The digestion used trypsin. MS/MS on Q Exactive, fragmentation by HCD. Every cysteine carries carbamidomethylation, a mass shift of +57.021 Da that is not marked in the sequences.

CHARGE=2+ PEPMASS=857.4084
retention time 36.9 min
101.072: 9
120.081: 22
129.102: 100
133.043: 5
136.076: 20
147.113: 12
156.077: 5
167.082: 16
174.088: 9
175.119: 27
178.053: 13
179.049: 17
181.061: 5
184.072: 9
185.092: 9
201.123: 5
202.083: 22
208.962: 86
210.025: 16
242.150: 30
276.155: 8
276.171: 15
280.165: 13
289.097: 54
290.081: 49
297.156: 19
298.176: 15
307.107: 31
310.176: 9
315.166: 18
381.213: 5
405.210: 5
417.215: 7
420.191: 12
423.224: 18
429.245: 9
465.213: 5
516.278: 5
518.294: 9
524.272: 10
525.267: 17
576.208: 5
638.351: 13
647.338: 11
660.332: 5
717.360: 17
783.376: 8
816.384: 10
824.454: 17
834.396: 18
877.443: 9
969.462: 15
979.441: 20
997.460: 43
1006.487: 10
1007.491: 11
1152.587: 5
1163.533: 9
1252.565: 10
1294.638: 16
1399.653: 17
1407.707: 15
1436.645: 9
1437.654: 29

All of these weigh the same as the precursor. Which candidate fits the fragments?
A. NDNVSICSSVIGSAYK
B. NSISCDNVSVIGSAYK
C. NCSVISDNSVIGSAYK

B
Series b and y, matched ions: 6 for A, 10 for B and 6 for C.

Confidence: near certain
Peak identities: y(1)-18 129.102, immonium C(cam) 133.043, immonium Y 136.076, y(1) 147.113, a(2) 174.088, b(2)-18 184.072, b(2) 202.083, b(3)-18 297.156, y(2) 310.176, b(3) 315.166, y(3) 381.213, y(5) 525.267, y(6) 638.351, y(8) 824.454, y(11) 1152.587, y(13) 1399.653